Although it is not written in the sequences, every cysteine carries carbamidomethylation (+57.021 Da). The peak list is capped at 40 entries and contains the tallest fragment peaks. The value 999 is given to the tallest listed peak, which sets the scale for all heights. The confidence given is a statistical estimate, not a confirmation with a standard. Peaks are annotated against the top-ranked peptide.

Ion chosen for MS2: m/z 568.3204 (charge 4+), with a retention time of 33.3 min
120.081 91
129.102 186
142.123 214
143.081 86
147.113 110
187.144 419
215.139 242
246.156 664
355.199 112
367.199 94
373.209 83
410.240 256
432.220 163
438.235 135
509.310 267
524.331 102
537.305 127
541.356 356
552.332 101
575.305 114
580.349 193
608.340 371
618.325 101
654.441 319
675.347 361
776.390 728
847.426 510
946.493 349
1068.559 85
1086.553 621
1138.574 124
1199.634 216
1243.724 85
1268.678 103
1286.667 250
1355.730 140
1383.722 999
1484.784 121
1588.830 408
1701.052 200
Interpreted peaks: 147.113 [y1 +K], 1243.724 [y11], 1588.830 [y14 +SEE], 129.102 [y1-H2O], 1355.730 [y12-NH3], 1484.784 [y13-NH3], 552.332 [b5-NH3], 1138.574 [b10-NH3], 120.081 [F immonium]
Suggested sequence: KRGQVISEEQRPGTPLFTVK [60%]; alternatively something unlisted [40%]

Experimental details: Sample source (organism): Candida albicans. The study develops mass spectrometry and bioinformatics pipelines to detect low-level amino acid misincorporation across the Candida albicans proteome. It compares a wild-type strain with an engineered strain that misincorporates leucine at high levels at CUG codons. Each lysate was split into 8 gel fractions, and the fractions were reinjected using exclusion lists. Experimental condition: strain: T0; genotype: wild type; material: cells; medium: YPD; time: exponential phase (OD 1.0-1.5). The enzyme used for digestion was trypsin. Recorded on Q Exactive.